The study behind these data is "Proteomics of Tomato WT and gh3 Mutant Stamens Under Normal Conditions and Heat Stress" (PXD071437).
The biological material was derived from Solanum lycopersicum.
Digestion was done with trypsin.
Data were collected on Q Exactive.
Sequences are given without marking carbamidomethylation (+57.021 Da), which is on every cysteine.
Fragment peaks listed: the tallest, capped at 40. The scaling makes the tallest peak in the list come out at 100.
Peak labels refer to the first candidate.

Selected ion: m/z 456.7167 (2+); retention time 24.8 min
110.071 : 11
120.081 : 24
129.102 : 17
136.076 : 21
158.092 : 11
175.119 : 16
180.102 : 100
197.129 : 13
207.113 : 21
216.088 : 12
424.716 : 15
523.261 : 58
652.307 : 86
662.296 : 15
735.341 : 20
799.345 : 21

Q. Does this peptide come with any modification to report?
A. Yep: oxidation on M2.

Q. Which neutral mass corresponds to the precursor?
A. Take the m/z, subtract 1.00728, multiply what remains by 2, and you get 911.419 Da.

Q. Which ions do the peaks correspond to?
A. imm(Y) at 136.076, y_1-NH3 at 158.092, y_1 at 175.119, b_2-CH4SO at 197.129, precursor-CH4SO^2 at 424.716, y_5 at 523.261, y_6 at 652.307, y_7-CH4SO at 735.341, y_7 at 799.345

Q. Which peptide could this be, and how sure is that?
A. IM(+15.99)EGGYAR
ID confidence: 99%

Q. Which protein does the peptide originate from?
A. arginase (A0A3Q7EK65), residues 204 to 211; it is shared, with other genes numbering 2.